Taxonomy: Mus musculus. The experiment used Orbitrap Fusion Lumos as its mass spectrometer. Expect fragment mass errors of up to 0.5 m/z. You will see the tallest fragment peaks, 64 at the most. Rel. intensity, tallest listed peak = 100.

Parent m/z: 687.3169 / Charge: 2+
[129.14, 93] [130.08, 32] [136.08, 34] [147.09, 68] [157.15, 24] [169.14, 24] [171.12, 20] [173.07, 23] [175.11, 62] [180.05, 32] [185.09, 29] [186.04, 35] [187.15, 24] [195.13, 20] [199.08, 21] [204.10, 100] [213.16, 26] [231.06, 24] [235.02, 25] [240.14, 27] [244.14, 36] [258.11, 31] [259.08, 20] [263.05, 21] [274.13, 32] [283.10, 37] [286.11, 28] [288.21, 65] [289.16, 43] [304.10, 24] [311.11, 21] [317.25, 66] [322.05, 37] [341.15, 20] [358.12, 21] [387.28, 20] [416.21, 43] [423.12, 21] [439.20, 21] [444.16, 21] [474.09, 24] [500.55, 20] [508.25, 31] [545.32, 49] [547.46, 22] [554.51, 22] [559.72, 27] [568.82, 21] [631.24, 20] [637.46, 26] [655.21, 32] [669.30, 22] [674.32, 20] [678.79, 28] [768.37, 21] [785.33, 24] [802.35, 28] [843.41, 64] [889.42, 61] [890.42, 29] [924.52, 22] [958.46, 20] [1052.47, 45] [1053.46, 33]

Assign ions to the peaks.
y2 +GK: 204.10
y3 +L: 317.25
y4 +V: 416.21
y5 +E: 545.32
y6 +E: 674.32
y7 +Q: 802.35
y8 +S: 889.42
y9 +Y: 1052.47
b2 +SS: 175.11
b3 +M[Oxidation]: 322.05
b8: 958.46
y1-H2O: 129.14
y2-H2O: 186.04
y7-NH3: 785.33
b3-H2O: 304.10
y1 or a2: 147.09
Imm-Y: 136.08
y8 iso1: 890.42
y9 iso1: 1053.46

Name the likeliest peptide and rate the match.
{"SSM[Oxidation]YSQEEVLGK": "99%"}

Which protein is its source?
Nuclear pore complex protein Nup133 (Nup133, Q8R0G9), residues 746 to 757.